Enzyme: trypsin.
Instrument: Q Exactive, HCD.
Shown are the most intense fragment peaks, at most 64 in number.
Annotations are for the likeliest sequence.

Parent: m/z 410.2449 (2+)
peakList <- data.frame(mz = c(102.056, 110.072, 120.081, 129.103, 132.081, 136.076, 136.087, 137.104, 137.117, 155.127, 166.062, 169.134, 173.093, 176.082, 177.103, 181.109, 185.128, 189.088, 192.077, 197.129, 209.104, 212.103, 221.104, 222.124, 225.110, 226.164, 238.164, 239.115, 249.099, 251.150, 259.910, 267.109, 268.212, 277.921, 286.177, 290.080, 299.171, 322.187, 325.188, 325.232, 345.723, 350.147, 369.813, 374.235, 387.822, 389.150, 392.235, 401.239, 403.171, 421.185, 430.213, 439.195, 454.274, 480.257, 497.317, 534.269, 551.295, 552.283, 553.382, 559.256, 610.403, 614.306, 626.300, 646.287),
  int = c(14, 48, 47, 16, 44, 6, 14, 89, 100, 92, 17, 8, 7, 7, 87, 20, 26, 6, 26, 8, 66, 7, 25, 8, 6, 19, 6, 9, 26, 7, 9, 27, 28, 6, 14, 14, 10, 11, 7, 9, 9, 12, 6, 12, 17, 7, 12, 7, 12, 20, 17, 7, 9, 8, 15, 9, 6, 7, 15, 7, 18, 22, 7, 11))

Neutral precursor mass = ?
818.475 Da, which is the difference m/z − 1.00728 multiplied by 2.

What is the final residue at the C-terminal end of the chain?
It is lysine (K).

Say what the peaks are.
137.117 = y1-H2O; 155.127 = y1; 110.072 = H immonium; 268.212 = y2; 267.109 = b2; 249.099 = b2-H2O; 421.185 = b4-H2O; 553.382 = y5; 102.056 = a1; 286.177 = internal-TAL; 350.147 = b3-H2O; 534.269 = b5-H2O; 239.115 = a2; 345.723 = y6++; 401.239 = p-H2O++; 552.283 = b5; 439.195 = b4

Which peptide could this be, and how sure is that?
EHTALLK[Label:13C(6)15N(2)]
P(correct): 0.99

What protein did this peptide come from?
Large ribosomal subunit protein eL33 (RPL35A, P18077, Homo sapiens), residues 23 to 29.

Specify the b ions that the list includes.
b2, b4 and b5.

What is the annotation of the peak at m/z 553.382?
m/z 553.382 is y5: the last 5 residues (TALLK), charge 1+.